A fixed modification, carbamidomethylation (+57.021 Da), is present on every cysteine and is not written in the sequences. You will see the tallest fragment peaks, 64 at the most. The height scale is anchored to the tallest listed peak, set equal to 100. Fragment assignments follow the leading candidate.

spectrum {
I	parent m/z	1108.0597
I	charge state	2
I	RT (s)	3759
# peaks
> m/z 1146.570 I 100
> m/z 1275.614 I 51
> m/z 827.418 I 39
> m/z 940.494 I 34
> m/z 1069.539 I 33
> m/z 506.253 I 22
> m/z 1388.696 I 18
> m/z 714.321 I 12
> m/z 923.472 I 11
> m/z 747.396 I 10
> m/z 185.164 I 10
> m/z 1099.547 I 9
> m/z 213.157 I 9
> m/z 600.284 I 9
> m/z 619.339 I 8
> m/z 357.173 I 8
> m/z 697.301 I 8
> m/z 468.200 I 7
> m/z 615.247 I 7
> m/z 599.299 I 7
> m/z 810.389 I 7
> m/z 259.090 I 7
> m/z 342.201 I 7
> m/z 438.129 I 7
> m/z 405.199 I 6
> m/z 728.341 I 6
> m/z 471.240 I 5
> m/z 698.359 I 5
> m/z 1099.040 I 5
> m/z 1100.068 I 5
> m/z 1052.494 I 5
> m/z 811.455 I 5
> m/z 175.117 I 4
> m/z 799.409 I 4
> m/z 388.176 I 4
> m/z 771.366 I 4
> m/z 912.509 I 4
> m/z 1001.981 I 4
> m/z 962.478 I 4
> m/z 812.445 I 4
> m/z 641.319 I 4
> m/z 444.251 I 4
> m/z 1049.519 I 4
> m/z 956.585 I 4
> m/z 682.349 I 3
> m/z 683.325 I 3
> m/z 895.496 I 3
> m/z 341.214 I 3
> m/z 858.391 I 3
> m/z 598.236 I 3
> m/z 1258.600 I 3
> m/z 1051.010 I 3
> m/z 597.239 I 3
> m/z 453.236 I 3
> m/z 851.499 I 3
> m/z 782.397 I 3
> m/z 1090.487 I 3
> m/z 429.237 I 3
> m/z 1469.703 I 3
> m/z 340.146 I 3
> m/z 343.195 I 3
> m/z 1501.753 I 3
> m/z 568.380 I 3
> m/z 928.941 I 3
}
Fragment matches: y1 at 175.117 | y4 at 506.253 | y5 at 619.339 | y7 at 747.396 | y9 at 962.478 | y10 at 1049.519 | y11 at 1146.570 | y12 at 1275.614 | y13 at 1388.696 | y18++ at 1001.981 | b2 at 213.157 | b3 at 342.201 | b4 at 471.240 | b5 at 600.284 | b6 at 714.321 | b7 at 827.418 | b8 at 940.494 | b9 at 1069.539 | y3-NH3 at 388.176 | y12-NH3 at 1258.600 | y15-H2O++ at 799.409 | y17-NH3++ at 928.941 | b4-H2O at 453.236 | b6-NH3 at 697.301 | b7-NH3 at 810.389 | b8-NH3 at 923.472 | a2 at 185.164 | precursor-H2O++ at 1099.040 | precursor-NH3++ at 1099.547 | int EE at 259.090 | int NLI at 341.214 | int GAIT at 343.195 | int ENL at 357.173
Best candidate: VLEEENLIEPSSQGAITTER, 99%
Bonds covered: 14 of 19; Protein: Transcriptional regulator (HFX_1141, I3R3P7)

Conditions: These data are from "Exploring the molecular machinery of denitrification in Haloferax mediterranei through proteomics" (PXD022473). In terms of species, the sample is from Haloferax mediterranei ATCC 33500. The study characterises the membrane proteome of the haloarchaeon Haloferax mediterranei grown anaerobically with nitrate (denitrifying conditions). Membranes were solubilised with Triton X-100 into micelles, which were enriched for denitrification enzymes by two anion-exchange chromatography steps, and the crude extract and eluates were analysed by LC-MS/MS. Experimental condition: strain: R-4 (ATCC 33500); material: membrane fraction (detergent micelles); genotype: wild type; treatment: anaerobic with 50 mM nitrate (denitrifying); time: 6 days anaerobic incubation; medium: 20% salt water with 0.5% yeast extract; extract: Triton X-100 solubilised membrane proteins; method: reversed-phase peptide LC, positive ESI QTOF, Auto MS/MS. Protease: trypsin. The method of fragmentation was CID.